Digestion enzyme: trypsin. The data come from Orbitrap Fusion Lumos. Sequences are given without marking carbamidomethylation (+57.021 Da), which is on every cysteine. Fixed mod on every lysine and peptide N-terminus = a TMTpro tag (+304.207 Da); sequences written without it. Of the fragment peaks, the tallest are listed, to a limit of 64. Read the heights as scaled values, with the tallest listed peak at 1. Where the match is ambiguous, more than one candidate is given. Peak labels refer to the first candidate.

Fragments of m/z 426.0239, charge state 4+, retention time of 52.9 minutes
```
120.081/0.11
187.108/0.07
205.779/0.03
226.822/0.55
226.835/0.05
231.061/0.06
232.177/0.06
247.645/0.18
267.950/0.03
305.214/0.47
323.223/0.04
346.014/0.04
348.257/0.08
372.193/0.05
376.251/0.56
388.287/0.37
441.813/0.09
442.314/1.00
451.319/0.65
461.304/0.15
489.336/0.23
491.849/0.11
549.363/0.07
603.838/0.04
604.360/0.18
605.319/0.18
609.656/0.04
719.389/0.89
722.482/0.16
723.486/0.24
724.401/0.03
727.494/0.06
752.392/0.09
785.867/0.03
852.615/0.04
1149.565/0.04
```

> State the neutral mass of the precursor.
1700.066 Da, where the mass equals 4 times (m/z − 1.00728).

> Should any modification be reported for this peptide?
No modifications to list.

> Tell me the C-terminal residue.
K, lysine.

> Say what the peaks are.
451.319 = y1 +K, 442.314 = y2^2 +K, 491.849 = y3^2 +V, 549.363 = y4^2 +D, 376.251 = b1 +A, 489.336 = b2 +L, 604.360 = b3 +D, 719.389 = b4 +D, 348.257 = a1, 231.061 = int. DD, 305.214 = intact tag

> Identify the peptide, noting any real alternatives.
ALDDVKK
Conf.: 0.99

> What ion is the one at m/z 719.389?
mz=719.389; ion=b4; description=the first 4 residues (ALDD), charge 1+

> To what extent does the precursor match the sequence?
Theoretical m/z 426.0236; mass error +0.6 ppm.